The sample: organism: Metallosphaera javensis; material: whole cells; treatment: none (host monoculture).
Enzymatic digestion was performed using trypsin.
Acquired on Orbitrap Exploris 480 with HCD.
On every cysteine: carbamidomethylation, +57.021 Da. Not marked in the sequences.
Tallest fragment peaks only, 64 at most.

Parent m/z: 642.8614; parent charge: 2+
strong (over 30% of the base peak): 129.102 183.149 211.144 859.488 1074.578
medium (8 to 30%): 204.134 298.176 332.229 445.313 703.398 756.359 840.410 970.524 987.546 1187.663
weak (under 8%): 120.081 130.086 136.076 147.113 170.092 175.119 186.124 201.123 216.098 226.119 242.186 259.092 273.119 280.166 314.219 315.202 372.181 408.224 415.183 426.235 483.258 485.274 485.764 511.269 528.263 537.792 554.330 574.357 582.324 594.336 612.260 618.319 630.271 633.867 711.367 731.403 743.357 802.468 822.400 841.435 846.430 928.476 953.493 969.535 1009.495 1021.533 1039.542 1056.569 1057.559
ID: PLSQGVEEIKGK
Confidence: confident
Mods: none
Theoretical neutral mass: 1283.7085 Da
Error: -0.2 ppm
Intensity explained: 86%
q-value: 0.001
Cleavage: one end was not made by the enzyme
Order taken from the database: none
Peak annotations:
129.102 → y1-H2O
130.086 → y1-NH3
147.113 → y1
183.149 → a2
186.124 → y2-H2O
201.123 → LS internal
204.134 → y2
211.144 → b2
216.098 → SQ internal
242.186 → IK internal
259.092 → EE internal
273.119 → SQG internal
280.166 → b3-H2O
298.176 → b3
314.219 → y3-H2O
315.202 → y3-NH3
332.229 → y3
408.224 → b4-H2O
415.183 → GVEE internal
426.235 → b4
445.313 → y4
483.258 → b5
485.274 → y9-H2O²⁺
485.764 → y9-NH3²⁺
537.792 → y10²⁺
554.330 → a6
574.357 → y5
582.324 → b6
594.336 → y11²⁺
703.398 → y6
711.367 → b7
802.468 → y7
822.400 → b8-H2O
840.410 → b8
859.488 → y8
953.493 → b9
969.535 → y9-H2O
970.524 → y9-NH3
987.546 → y9
1056.569 → y10-H2O
1057.559 → y10-NH3
1074.578 → y10
1187.663 → y11